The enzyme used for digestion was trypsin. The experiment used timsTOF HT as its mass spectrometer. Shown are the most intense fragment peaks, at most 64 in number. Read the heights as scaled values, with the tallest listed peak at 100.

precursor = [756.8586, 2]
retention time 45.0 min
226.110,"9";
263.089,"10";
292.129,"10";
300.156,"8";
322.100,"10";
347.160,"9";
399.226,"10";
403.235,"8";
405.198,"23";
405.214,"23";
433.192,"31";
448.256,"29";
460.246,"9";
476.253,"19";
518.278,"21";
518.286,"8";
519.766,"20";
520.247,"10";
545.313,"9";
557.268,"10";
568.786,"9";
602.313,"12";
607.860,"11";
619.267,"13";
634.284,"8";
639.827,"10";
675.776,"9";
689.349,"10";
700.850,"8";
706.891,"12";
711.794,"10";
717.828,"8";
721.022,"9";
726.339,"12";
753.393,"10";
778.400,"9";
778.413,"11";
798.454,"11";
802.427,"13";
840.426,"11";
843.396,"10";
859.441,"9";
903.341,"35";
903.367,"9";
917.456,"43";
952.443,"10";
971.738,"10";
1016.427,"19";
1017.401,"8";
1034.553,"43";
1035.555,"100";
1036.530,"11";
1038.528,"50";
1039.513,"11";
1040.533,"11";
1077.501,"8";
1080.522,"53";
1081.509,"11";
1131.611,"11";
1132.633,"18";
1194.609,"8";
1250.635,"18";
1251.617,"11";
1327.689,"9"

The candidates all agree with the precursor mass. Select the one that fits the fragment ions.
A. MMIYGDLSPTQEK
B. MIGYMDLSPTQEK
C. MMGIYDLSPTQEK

Candidate C: MMGIYDLSPTQEK.

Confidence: confident, 99%
Fragment matches: 263.089 [b2], 405.198 [a4], 433.192 [b4], 602.313 [y5], 689.349 [y6], 802.427 [y7], 917.456 [y8], 1080.522 [y9], 1250.635 [y11]